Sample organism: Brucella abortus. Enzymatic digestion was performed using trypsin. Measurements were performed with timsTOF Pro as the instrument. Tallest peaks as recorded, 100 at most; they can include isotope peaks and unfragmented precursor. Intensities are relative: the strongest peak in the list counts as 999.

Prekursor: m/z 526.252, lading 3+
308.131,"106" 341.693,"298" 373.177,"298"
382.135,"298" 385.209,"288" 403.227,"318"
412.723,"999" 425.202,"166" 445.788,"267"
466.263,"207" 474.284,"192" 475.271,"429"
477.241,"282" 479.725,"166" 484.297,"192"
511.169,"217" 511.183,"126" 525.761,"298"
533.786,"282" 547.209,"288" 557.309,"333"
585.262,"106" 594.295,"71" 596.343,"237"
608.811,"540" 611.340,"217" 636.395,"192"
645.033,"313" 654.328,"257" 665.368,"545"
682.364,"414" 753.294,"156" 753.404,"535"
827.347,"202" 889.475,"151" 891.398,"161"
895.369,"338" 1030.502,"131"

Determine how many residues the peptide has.
14 residues long.

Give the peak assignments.
382.135 b3, 385.209 internal-LEAA, 403.227 y3, 412.723 y8²⁺, 477.241 y9²⁺, 511.183 b4, 533.786 y10²⁺, 594.295 y5-NH3, 682.364 y6, 753.294 b6, 753.404 y7, 895.369 b8

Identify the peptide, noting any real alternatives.
* DHEELEAAAHALDR	99%